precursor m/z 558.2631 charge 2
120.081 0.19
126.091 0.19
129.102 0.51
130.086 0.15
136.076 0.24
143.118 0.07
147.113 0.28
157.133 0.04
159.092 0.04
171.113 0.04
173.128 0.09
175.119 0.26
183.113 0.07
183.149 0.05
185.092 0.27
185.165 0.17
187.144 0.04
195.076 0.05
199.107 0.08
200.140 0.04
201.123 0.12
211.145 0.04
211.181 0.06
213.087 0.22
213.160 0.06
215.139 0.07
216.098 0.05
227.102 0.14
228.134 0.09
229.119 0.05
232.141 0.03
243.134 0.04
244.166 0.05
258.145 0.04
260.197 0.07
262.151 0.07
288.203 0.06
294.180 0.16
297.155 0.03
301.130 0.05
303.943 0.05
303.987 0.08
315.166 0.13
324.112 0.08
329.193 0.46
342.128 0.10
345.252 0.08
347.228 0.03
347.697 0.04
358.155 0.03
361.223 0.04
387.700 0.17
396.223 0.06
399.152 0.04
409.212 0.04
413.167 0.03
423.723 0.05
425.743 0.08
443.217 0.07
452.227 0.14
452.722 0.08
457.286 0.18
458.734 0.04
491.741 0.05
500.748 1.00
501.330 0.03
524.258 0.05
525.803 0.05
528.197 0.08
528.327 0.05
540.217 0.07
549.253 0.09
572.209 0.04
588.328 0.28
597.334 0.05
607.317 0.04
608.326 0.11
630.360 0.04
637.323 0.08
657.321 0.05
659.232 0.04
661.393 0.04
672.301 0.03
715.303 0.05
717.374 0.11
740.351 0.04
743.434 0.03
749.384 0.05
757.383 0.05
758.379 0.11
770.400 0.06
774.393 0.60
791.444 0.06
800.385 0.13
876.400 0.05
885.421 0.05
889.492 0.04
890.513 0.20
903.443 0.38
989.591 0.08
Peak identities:
- y1, 175.119
- a2, 185.092
- b2-H2O, 195.076
- int(PE-CO), 199.107
- b2, 213.087
- int(PE), 227.102
- y2, 232.141
- y3, 329.193
- b3, 342.128
- y7++, 387.700
- b4, 399.152
- int(PEGE), 413.167
- y8-H2O++, 443.217
- y8++, 452.227
- y4, 457.286
- y9-H2O++, 491.741
- y9++, 500.748
- b5, 528.197
- prec-H2O++, 549.253
- y5, 588.328
- b6, 659.232
- int(PEGEMK), 672.301
- y6, 717.374
- y7, 774.393
- y8-H2O, 885.421
- y8, 903.443
Likeliest peptide: DPEGEMKPGR
Est. probability: 0.99
Chemical formula: C45H74N14O17S
Error: +3.5 ppm
Termini: one end was not made by the enzyme

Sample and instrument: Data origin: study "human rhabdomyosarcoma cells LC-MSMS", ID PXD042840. The sample derives from Homo sapiens. Protein cleavage by trypsin. Fragmentation by HCD; spectra measured on Q Exactive HF.